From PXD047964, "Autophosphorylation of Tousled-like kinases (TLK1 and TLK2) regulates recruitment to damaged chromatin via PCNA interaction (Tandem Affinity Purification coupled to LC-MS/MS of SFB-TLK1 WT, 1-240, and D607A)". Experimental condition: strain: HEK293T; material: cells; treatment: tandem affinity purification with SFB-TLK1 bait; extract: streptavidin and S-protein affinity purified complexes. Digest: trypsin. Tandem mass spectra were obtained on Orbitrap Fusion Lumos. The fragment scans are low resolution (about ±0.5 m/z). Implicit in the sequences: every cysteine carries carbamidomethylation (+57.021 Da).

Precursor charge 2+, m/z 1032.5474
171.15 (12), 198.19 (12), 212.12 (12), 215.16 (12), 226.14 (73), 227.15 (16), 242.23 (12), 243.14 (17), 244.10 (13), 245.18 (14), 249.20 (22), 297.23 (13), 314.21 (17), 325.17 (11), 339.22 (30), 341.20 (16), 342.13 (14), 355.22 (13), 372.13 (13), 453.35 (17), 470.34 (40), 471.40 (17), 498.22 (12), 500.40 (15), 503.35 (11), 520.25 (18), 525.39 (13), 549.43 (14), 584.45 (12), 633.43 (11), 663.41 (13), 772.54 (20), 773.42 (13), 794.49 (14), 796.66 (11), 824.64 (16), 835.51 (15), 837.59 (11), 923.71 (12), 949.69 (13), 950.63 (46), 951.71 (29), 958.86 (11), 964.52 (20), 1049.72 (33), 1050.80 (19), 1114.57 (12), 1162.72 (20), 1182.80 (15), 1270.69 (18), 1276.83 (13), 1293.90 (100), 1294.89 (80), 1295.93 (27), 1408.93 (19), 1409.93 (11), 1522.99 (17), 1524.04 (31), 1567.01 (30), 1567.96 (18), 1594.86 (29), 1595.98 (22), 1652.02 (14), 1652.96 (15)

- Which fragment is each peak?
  {"171.15": "b2", "245.18": "y2", "314.21": "a4", "325.17": "b4-NH3", "355.22": "y3-H2O", "453.35": "y4-NH3", "470.34": "y4", "471.40": "y4 iso1", "525.39": "b6-NH3 or y9 2+", "794.49": "y7", "950.63": "y8", "951.71": "y8 iso1", "1049.72": "y9", "1050.80": "y9 iso1", "1114.57": "b11", "1270.69": "b12", "1276.83": "y11-NH3", "1293.90": "y11", "1294.89": "y11 iso1", "1408.93": "y12", "1409.93": "y12 iso1", "1522.99": "y13", "1594.86": "b15", "1595.98": "b15 iso1", "1652.02": "y14", "1652.96": "y14 iso1"}

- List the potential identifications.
  AVNGAENDPFVRPNLPQLL
Probability: 99%

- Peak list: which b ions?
  b2, b11, b12 and b15.